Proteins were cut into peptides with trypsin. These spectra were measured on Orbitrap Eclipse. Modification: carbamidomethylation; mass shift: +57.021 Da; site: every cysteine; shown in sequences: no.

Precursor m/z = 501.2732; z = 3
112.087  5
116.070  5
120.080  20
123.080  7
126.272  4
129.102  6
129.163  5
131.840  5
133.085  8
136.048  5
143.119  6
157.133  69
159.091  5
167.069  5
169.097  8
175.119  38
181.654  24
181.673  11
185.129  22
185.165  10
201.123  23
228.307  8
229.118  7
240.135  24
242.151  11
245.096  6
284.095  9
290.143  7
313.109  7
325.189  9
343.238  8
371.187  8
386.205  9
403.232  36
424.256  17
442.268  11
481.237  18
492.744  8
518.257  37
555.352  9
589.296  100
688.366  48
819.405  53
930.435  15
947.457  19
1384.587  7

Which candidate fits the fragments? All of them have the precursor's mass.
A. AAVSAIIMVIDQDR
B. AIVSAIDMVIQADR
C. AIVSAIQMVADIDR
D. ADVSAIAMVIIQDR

Option C, AIVSAIQMVADIDR. For the b and y ions, the match counts are 3 for A, 6 for B, 11 for C and 2 for D.

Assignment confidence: 99%
Matched peaks: 175.12 -> y1 | 290.14 -> y2 | 403.23 -> y3 | 518.26 -> y4 | 589.30 -> y5 | 688.37 -> y6 | 819.41 -> y7 | 947.46 -> y8 | 185.13 -> b2 | 442.27 -> b5 | 555.35 -> b6 | 386.21 -> y3-NH3 | 930.44 -> y8-NH3 | 424.26 -> b5-H2O | 157.13 -> a2 | 201.12 -> internal DI-CO | 229.12 -> internal DI | 242.15 -> internal IQ | 112.09 -> imm(R-NH3)